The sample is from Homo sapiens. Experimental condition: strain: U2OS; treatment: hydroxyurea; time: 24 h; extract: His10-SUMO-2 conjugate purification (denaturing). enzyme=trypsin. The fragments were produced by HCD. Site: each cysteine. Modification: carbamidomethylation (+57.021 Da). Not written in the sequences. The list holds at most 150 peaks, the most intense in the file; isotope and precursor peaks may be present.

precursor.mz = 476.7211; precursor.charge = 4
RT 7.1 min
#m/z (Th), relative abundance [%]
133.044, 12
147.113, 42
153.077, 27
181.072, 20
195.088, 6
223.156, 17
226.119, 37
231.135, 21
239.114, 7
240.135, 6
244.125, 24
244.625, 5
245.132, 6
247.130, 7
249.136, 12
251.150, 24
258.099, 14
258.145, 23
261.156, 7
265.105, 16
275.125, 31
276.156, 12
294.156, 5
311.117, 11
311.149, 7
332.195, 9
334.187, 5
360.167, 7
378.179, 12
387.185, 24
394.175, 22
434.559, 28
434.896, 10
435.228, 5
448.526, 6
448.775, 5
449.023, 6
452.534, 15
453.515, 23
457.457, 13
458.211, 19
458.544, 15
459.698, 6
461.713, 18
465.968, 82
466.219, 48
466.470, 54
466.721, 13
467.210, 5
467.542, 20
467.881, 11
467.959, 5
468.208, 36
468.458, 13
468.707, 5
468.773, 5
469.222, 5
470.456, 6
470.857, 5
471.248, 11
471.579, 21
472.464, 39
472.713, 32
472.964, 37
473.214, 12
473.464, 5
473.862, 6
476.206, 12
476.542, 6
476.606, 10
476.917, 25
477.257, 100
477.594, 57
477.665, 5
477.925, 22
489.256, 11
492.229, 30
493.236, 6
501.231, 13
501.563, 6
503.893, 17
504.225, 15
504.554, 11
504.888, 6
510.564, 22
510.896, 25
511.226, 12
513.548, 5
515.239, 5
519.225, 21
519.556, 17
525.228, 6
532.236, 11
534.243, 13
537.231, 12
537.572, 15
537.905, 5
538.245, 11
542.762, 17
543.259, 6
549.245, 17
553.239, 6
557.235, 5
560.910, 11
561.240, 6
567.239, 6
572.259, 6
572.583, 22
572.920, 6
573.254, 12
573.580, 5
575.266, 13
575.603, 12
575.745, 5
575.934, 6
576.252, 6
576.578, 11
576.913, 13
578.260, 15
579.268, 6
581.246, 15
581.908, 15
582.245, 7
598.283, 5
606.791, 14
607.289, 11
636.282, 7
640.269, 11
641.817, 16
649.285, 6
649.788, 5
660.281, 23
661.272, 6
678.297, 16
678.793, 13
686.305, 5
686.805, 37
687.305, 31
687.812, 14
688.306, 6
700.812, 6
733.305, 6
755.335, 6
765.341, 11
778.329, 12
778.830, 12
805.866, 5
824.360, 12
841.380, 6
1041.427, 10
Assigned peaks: 147.113 = y1 +K; 261.156 = y2 +N; 332.195 = y3 +A; 841.380 = y7; 542.762 = y9²⁺ +SR; 606.791 = y10²⁺ +Q; 686.805 = y11²⁺ +C; 458.211 = y11³⁺; 755.335 = y12²⁺ +H; 503.893 = y12³⁺; 805.866 = y13²⁺ +T; 537.572 = y13³⁺; 575.266 = y14³⁺ +L; 181.072 = b1 +[Carbamyl]-H; 294.156 = b2 +L; 573.254 = y5-NH3; 686.305 = y6-H2O; 824.360 = y7-NH3; 534.243 = y9-NH3²⁺; 598.283 = y10-NH3²⁺; 678.297 = y11-NH3²⁺; 649.285 = b10-NH3²⁺; 778.329 = b12-NH3²⁺; 153.077 = a1; 472.464 = parent-NH3⁴⁺; 133.044 = Imm-C(cam); 458.544 = y11³⁺ 13C; 472.713 = parent-NH3⁴⁺ 13C; 472.964 = parent-NH3⁴⁺ 13C2; 473.214 = parent-NH3⁴⁺ 13C3; 504.225 = y12³⁺ 13C; 537.905 = y13³⁺ 13C; 543.259 = y9²⁺ 13C; 575.603 = y14³⁺ 13C; 575.934 = y14³⁺ 13C2; 607.289 = y10²⁺ 13C; 649.788 = b10-NH3²⁺ 13C; 678.793 = y11-NH3²⁺ 13C; 687.305 = y11²⁺ 13C; 687.812 = y11²⁺ 13C2; 778.830 = b12-NH3²⁺ 13C
Top hit: [Carbamyl]-HLTHCQSRHNEEANK
ID confidence: 0.99
Close rivals: none in contention
Chemical formula: C75H118N30O27S | Precursor mass error: +2.6 ppm | Cleavages seen: 10 of 14 | Protein match: Chromosome alignment-maintaining phosphoprotein 1 (CHAMP1, Q96JM3) | Species: Homo sapiens